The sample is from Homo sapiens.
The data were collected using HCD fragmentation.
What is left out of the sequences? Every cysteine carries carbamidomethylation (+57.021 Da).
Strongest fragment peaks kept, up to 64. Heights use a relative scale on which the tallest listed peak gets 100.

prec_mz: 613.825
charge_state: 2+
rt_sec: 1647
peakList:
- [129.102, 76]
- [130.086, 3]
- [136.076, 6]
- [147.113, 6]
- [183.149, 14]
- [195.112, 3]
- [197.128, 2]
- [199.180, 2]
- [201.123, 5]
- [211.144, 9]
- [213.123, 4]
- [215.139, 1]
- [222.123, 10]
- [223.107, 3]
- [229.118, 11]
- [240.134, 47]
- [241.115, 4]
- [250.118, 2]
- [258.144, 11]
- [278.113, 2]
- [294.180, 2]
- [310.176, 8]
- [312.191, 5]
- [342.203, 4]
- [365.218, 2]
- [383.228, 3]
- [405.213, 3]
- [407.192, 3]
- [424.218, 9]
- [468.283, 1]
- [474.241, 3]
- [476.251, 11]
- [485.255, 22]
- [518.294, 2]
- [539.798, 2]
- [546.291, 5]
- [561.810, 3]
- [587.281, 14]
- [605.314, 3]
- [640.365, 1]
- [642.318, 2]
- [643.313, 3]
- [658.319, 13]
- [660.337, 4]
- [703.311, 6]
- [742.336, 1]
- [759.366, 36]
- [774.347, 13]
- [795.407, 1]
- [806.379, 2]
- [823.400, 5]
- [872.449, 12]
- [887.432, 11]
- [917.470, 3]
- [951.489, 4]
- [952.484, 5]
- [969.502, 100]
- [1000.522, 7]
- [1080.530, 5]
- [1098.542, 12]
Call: KEPLTAYNYK (prob. 99%)
Mods: none
Chemical formula: C57H87N13O17
Calculated monoisotopic mass: 1225.6343 Da
Intensity explained: 81%
Source protein: Multiple inositol polyphosphate phosphatase 1 (MINPP1, Q9UNW1)
Protein positions: 387-396
Organism: Homo sapiens
Observed mass: 1225.635 Da
Residues the ladder does not order: none
Identified fragments: 969.502 -> y8, 129.102 -> y1-18, 240.134 -> b2-18, 759.366 -> y6, 485.255 -> y8^2, 587.281 -> y4, 183.149 -> int. PL-28, 658.319 -> y5, 1098.542 -> y9, 872.449 -> y7, 258.144 -> b2, 476.251 -> y8-18^2, 424.218 -> y3, 211.144 -> int. PL, 310.176 -> y2, 136.076 -> imm(Y), 147.113 -> y1, 312.191 -> int. PLT, 952.484 -> y8-17, 546.291 -> int. PLTAY, 1080.530 -> b9, 660.337 -> int. PLTAYN, 241.115 -> b2-17, 951.489 -> y8-18, 383.228 -> int. PLTA, 917.470 -> b8, 605.314 -> parent-17^2, 407.192 -> y3-17, 130.086 -> y1-17, 294.180 -> int. PLT-18, 278.113 -> int. YN, 197.128 -> int. LT-18, 250.118 -> int. YN-28, 468.283 -> b4, 215.139 -> int. LT, 742.336 -> y6-17, 640.365 -> b6